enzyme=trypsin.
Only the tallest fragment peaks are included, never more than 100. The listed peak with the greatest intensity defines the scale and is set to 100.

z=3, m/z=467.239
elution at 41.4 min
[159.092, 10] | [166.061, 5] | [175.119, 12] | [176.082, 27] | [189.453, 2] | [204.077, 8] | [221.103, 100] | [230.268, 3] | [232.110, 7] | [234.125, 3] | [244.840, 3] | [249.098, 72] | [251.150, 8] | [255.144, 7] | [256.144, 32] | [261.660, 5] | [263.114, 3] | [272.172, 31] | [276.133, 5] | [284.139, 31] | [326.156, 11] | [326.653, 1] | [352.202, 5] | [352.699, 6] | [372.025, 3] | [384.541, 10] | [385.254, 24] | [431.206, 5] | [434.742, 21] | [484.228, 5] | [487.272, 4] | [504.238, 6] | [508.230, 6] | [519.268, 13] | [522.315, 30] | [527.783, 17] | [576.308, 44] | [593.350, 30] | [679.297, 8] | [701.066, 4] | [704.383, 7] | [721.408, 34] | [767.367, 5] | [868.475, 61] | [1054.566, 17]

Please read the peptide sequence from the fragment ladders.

With a charge of 3+, the precursor at m/z 467.239 amounts to 1398.695 Da as a neutral molecule.

The y series goes from the C-terminus, and its starting value is water plus a proton (19.018):
y1 175.119: +156.101 = R
y2 272.172: +97.053 = P
y3 385.254: +113.082 = L/I
y4 522.315: +137.061 = H
y5 593.350: +71.035 = A
y6 721.408: +128.058 = Q
y7 868.475: +147.067 = F
y8 1054.566: +186.091 = W
MH+ - last y ion: 345.14 = unidentified residues

b series (read from the N-terminus; start 1.007, a proton):
b2 249.098: +248.091 = tentatively M(+15.99) + T, order unknown
b? 679.297: +430.199 = unidentified residues

Joining the ladders at b 249.098 and y 1054.566: 97.05 = P

Putting the steps together: {248.091}PWFQAHLPR. This is not a full sequence. Leu and Ile weigh the same, so both are written L.

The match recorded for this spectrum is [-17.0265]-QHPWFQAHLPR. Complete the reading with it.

Gap 248.091 -> [-17.0265]-QH (248.091)
Calculated mass 1398.695 Da; observed 1398.695 Da.

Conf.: confident, 99%
Assignments: y1 +R (175.119), y2 +P (272.172), y3 +L (385.254), y4 +H (522.315), y4^2+ (261.660), y5 +A (593.350), y6 +Q (721.408), y7 +F (868.475), y7^2+ (434.742), y8 +W (1054.566), y8^2+ (527.783), y9^2+ +P (576.308), y9^3+ (384.541), b2 +[-17.0265]-QH (249.098), b5 +PWF (679.297), b8^2+ +QAH (508.230), y2-NH3 (255.144), y6-NH3 (704.383), y6-NH3^2+ (352.699), y8-NH3^2+ (519.268), a2 (221.103), int. HL (251.150), int. PW-CO (256.144), int. FQ (276.133), int. PW (284.139), int. PWF (431.206), int. FQAH (484.228), imm. W (159.092)